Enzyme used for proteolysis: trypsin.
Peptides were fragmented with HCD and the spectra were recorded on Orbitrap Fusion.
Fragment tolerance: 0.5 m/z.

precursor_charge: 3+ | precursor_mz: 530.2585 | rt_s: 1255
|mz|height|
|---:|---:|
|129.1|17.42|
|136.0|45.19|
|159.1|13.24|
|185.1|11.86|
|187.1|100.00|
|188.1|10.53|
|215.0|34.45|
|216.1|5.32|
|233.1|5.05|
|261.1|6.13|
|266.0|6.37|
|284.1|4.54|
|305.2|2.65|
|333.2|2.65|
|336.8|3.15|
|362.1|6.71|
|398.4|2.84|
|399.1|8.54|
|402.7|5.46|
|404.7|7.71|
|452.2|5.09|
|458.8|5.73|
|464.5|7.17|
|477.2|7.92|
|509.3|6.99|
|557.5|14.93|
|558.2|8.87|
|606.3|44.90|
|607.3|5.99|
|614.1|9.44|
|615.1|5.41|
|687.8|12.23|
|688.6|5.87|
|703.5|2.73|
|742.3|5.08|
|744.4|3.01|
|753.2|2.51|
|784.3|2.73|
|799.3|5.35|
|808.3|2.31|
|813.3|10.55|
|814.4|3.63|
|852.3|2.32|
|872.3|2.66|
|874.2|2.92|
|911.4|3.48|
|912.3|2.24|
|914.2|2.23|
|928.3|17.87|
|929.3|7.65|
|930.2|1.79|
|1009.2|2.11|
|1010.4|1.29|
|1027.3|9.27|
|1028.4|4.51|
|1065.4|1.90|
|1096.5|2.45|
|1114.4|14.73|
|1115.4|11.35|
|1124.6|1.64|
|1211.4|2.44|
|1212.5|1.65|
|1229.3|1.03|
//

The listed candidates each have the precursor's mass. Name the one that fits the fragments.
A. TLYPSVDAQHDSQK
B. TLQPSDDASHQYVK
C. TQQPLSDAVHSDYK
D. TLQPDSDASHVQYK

Best fit: A
Match counts for b and y ions: 15 for A, 3 for B, 1 for C and 3 for D.

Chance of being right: 99%
Marked peaks: 187.1 a2+, 136.0 immonium Y, 606.3 y11++, 215.0 b2+, 928.3 y8+, 129.1 y1-H2O+ or y2-H2O++, 557.5 y10++, 1114.4 y10+, 687.8 y12++, 1115.4 y10+ M+1, 813.3 y7+, 614.1 y5+ or b11++, 1027.3 y9+, 477.2 y4+, 929.3 y8+ M+1, 362.1 y3+, 742.3 y6+, 1028.4 y9+ M+1, 814.4 y7+ M+1, 744.4 y13++, 1211.4 y11+, 1212.5 y11+ M+1